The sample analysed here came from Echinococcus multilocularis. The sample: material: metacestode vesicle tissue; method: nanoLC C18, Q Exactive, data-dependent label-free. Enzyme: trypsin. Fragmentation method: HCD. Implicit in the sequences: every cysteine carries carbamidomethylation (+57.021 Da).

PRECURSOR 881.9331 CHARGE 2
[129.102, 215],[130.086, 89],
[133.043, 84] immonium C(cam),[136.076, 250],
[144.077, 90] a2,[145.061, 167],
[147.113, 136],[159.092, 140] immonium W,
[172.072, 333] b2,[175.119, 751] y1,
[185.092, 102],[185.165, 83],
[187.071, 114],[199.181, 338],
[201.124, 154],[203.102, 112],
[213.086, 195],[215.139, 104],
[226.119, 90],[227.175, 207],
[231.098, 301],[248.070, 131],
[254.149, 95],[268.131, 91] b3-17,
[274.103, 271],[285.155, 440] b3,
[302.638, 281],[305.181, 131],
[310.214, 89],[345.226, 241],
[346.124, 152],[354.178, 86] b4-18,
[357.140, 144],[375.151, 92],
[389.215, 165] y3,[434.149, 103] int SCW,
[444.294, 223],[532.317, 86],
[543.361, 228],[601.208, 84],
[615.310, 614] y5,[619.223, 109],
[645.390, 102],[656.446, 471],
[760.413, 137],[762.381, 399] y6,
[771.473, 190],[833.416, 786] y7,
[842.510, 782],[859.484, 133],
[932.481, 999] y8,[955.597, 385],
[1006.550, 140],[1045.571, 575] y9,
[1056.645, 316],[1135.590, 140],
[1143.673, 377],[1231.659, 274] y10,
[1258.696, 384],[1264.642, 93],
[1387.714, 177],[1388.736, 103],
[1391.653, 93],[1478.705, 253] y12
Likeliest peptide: NGLSCWIVAFPEVDR - 0.99
Mods: only the fixed ones
Formula: C79H119N21O23S
Calculated monoisotopic mass: 1761.8508 Da
Intensity explained: 41%
Protein match: 1 acyl sn glycerol 3 phosphate acyltransferase (EmuJ_000439000, A0A068Y4E7)
Position in protein: 154-168
Taxon: Echinococcus multilocularis
Order taken from the database: N1-G2, S4-C5, P11-E12, V13-D14
Probably mixed in: SGETEDSTIADIVVGLR [z=2] - b2 145.061, b3 274.103, y3 345.226, b4 375.151, y4 444.294, y5 543.361, b6 619.223, y6 656.446, y7 771.473, y8 842.510, y9 955.597, y10 1056.645, y11 1143.673, y12 1258.696